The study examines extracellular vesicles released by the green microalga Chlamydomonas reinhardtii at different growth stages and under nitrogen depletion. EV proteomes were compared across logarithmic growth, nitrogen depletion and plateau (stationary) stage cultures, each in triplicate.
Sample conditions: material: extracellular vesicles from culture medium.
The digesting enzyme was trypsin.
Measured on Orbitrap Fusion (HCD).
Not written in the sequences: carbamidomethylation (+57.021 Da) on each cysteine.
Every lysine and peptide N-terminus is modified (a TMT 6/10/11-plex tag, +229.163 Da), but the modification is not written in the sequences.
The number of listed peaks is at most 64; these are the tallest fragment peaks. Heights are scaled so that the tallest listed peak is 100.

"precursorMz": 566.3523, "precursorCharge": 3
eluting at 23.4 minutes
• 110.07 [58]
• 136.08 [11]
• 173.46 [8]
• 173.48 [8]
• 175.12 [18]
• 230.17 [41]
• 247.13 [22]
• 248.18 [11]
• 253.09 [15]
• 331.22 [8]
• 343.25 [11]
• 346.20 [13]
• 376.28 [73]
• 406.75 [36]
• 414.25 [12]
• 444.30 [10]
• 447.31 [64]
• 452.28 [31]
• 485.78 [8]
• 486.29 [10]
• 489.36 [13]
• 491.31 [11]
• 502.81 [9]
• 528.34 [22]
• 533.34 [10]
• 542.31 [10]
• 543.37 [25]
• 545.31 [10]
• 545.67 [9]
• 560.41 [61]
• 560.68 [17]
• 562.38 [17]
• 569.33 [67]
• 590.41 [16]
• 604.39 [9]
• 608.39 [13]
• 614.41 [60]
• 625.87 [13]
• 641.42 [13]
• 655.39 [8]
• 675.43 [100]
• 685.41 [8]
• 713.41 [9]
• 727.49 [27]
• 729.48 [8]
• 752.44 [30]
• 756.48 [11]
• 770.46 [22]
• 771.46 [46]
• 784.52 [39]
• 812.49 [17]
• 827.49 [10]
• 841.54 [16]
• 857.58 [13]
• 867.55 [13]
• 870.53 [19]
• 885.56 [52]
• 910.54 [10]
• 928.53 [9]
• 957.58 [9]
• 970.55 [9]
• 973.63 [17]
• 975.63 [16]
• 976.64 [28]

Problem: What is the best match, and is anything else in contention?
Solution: TLVAIGTHDLAK [0.99]

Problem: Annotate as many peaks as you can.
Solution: immonium H (110.07); tag ion (230.17); int. HD (253.09); b1 (331.22); y1 (376.28); y5++ (406.75); b2 (444.30); y2 (447.31); y7++ (485.78); b8-H2O++ (502.81); y8++ (542.31); b3 (543.37); precursor-NH3+++ (560.68); b9++ (569.33); b4 (614.41); b10++ (625.87); y4 (675.43); b5 (727.49); b6 (784.52); y5 (812.49); b7-H2O (867.55); b7 (885.56); y7 (970.55)

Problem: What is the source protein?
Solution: phenylalanine--tRNA ligase (CHLRE_13g603900v5, A0A2K3D1B0), residues 167 to 178.

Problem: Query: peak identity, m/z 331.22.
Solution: m/z 331.22, ion b1, the first residue (T), charge 1+.

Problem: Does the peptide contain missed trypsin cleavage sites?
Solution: Missed sites: 0.